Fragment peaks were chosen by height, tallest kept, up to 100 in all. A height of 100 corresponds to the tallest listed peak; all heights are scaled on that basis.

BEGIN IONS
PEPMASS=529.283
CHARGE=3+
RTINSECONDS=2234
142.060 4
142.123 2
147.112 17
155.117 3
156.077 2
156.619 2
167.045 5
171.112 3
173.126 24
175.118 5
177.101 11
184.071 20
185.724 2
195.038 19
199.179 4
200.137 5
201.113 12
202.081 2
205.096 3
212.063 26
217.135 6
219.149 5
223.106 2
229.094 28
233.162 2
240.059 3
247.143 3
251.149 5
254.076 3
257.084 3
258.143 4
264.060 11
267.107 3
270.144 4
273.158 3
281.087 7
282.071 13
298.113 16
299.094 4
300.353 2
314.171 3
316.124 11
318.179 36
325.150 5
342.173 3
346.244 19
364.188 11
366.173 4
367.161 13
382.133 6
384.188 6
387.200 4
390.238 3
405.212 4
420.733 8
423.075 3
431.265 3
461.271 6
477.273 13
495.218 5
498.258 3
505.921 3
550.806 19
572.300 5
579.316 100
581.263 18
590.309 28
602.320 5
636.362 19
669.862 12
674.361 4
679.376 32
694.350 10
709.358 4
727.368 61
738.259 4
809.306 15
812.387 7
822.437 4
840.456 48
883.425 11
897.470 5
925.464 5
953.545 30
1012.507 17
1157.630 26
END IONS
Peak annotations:
147.112,y1 +K
346.244,y3 +AK
461.271,y4 +D
590.309,y5 +E
727.368,y6 +H
364.188,y6++
840.456,y7 +I
420.733,y7++
953.545,y8 +I
477.273,y8++
550.806,y9++ +F
1157.630,y10 +G
579.316,y10++
679.376,y12++ +SI
229.094,b2 +NN
316.124,b3 +S
572.300,y5-H2O
709.358,y6-H2O
822.437,y7-H2O
212.063,b2-NH3
298.113,b3-H2O
299.094,b3-NH3
171.112,IG internal
177.101,GF-CO internal
184.071,NS-H2O internal
200.137,AK internal
202.081,NS internal
205.096,GF internal
251.149,IH internal
258.143,SIG internal
267.107,HE internal
318.179,IGF internal
382.133,HED internal
405.212,SIGF internal
431.265,IGFI internal
495.218,IHED internal
Rank 1: NNSIGFIIHEDAKK (prob. 0.99)
Molecular formula: C70H112N20O22; Matched intensity: 66%; Measured neutral mass: 1584.827 Da; Cleavage: one end was not made by the enzyme

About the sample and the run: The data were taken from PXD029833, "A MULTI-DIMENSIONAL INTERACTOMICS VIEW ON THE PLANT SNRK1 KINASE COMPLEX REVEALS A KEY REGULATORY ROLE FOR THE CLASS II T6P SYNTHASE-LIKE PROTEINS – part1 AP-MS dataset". Derived from Arabidopsis thaliana. Digest: trypsin.